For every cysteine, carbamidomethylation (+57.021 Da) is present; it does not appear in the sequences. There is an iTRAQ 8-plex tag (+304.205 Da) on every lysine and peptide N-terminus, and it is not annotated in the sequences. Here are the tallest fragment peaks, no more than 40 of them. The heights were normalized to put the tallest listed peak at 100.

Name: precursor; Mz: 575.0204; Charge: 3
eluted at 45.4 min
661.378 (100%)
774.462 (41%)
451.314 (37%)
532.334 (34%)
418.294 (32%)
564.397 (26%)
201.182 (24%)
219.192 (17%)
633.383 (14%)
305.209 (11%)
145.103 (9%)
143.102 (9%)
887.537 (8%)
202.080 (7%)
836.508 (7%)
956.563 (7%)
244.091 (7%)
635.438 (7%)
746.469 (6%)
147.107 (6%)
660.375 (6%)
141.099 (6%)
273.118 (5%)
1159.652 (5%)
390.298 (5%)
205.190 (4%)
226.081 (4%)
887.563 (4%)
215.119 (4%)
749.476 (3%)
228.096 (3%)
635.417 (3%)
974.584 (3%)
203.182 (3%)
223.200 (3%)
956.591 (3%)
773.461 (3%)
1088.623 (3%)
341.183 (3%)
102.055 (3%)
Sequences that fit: {"INEILSNALK": "confident"}
Modified residues: only the fixed ones | Theoretical neutral mass: 1722.0501 Da | Error: -6.2 ppm | Explained intensity: 78% | Bond coverage: 9 of 9 | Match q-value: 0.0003 | From protein: Heterogeneous nuclear ribonucleoprotein M (Hnrnpm, Q9D0E1) | Position in protein: 371-380 | Organism: Mus musculus | Neutral mass: 1722.039 Da
Peaks accounted for: 451.314 (y1), 564.397 (y2), 635.438 (y3), 749.476 (y4), 836.508 (y5), 418.294 (b1), 532.334 (b2), 661.378 (b3), 774.462 (b4), 887.537 (b5), 974.584 (b6), 1088.623 (b7), 1159.652 (b8), 956.563 (b6-H2O), 390.298 (a1), 633.383 (a3), 746.469 (a4), 202.080 (int. SN), 226.081 (int. NE-H2O), 244.091 (int. NE), 273.118 (int. SNA), 102.055 (imm. E), 305.209 (intact tag)

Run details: The specimen is from Mus musculus. Sample conditions: material: cultured fibroblast cells; time: 24 h treatment; medium: DMEM with 10% fetal bovine serum; mixed in run: normal NIH-3T3 and Ras-transformed NIH-3T3 cells treated with vehicle (DMSO), geldanamycin, PU-H71 or pochoxime A. Cleaved with trypsin. Spectra were acquired on TripleTOF 5600.